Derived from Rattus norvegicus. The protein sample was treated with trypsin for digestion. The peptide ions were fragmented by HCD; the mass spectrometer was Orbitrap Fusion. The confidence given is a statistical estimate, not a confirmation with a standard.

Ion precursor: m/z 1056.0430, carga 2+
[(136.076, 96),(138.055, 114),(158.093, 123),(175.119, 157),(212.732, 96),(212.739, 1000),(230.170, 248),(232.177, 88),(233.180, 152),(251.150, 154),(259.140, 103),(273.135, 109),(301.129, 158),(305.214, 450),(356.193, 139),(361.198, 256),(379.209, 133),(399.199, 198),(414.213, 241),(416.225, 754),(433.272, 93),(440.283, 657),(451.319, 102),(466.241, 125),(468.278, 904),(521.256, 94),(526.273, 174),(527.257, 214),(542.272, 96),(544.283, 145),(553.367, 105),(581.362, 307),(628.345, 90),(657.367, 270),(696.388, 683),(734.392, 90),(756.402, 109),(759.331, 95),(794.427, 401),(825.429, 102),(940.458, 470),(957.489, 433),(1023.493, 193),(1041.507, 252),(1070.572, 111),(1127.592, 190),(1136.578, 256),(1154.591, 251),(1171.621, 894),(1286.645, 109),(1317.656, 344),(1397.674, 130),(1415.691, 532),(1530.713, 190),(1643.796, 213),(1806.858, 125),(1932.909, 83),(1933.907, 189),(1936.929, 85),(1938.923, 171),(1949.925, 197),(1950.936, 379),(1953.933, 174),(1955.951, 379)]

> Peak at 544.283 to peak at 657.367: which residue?
The gap equals 113.084 and corresponds to leucine or isoleucine (L/I), which has a residue mass of 113.084.

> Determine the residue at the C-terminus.
R, that is, arginine.

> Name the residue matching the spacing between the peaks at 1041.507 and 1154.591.
They sit 113.084 apart, and that matches leucine or isoleucine (L/I) (residue mass 113.084).

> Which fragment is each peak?
y1 +R 175.119 | y4 +PSG 416.225 | y5 +Q 544.283 | y6 +L 657.367 | y7 +H 794.427 | y8 +Y 957.489 | y9 +I 1070.572 | y10 +T 1171.621 | y11 +D 1286.645 | y12 +E 1415.691 | y13 +D 1530.713 | y14 +L 1643.796 | b1 +(+304.21)-Y 468.278 | b2 +L 581.362 | b3 +D 696.388 | b4 +E 825.429 | b5 +D 940.458 | b6 +T 1041.507 | b7 +I 1154.591 | b8 +Y 1317.656 | y1-NH3 158.093 | y4-NH3 399.199 | y5-H2O 526.273 | y5-NH3 527.257 | y12-H2O 1397.674 | b6-H2O 1023.493 | b7-H2O 1136.578 | a1 440.283 | a2 553.367 | int HL 251.150 | int YH-CO 273.135 | int YH 301.129 | int HLQ 379.209 | int IYH 414.213 | int YHLQ 542.272 | Imm-Y 136.076 | cleaved tag 305.214

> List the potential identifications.
* (+304.21)-YLDEDTIYHLQPSGR 99%